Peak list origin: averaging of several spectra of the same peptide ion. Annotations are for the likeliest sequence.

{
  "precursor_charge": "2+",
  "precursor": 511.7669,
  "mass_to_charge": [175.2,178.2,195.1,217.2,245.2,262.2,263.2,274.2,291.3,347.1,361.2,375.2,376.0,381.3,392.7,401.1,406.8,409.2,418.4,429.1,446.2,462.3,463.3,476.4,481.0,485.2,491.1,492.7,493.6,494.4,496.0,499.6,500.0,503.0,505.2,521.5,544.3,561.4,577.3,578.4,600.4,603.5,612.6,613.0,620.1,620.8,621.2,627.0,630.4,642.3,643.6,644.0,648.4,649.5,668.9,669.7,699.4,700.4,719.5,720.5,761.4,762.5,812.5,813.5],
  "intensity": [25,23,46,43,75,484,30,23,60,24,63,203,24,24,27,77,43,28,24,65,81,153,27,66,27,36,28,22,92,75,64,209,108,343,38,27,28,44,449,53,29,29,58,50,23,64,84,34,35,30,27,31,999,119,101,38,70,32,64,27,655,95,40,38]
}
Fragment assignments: 175.2 y1 +R; 274.2 y2 +V; 361.2 y3 +S; 462.3 y4 +T; 577.3 y5 +D; 648.4 y6 +A; 761.4 y7 +I; 262.2 b2 +FN; 375.2 b3 +I; 446.2 b4 +A; 561.4 b5 +D; 630.4 y6-H2O; 544.3 b5-NH3; 503.0 p-H2O(2+); 463.3 y4 M+1; 578.4 y5 M+1; 649.5 y6 M+1; 762.5 y7 M+1
Best candidate: FNIADTSVR
Posterior probability: 0.99
Backbone bonds with an ion: 7 of 8
Protein match: Small ribosomal subunit protein mS26 (SPBC19F8.05, O60169)
Location: 39-47
Protein's organism: Schizosaccharomyces pombe

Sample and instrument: Sample origin: Schizosaccharomyces pombe. Fragmentation used: CID. Fragments were measured at unit resolution, so match them within 0.5 m/z.